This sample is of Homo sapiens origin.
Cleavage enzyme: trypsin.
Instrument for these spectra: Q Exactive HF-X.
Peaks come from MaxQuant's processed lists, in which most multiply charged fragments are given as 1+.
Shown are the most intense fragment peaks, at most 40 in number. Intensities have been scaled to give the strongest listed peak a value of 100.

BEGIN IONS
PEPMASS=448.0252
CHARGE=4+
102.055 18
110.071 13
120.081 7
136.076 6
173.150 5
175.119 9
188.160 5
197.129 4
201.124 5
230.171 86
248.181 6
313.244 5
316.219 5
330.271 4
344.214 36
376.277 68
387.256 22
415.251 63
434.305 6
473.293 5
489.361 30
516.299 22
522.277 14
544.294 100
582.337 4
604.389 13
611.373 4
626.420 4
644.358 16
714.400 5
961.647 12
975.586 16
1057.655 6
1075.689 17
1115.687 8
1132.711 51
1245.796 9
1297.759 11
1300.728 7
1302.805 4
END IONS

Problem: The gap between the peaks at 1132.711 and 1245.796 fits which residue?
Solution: Gap: 113.085 | Match: leucine or isoleucine (L/I) | Residue mass: 113.084

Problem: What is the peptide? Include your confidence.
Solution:
- (tmt)-NAEIGNK(tmt)DIK(tmt) 99%

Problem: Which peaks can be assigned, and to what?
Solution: imm(E) 102.055; whole tag 230.171; a1 316.219; b1 344.214; y1 376.277; a2 387.256; b2 415.251; int. K(tmt)D 473.293; y2 489.361; a3 516.299; b3 544.294; y3 604.389; int. GNK(tmt)D 644.358; b5 714.400; y4 961.647; y5 1075.689; y6-NH3 1115.687; y6 1132.711; y7 1245.796; b8 1300.728

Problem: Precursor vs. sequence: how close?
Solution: m/z calculated: 448.0251. Resulting error: +0.2 ppm.

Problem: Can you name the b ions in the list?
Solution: b1, b2, b3, b5 and b8.

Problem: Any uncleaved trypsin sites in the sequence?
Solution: The chain stayed uncut after K7, which makes 1.

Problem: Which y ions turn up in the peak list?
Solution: y1, y2, y3, y4, y5, y6 and y7.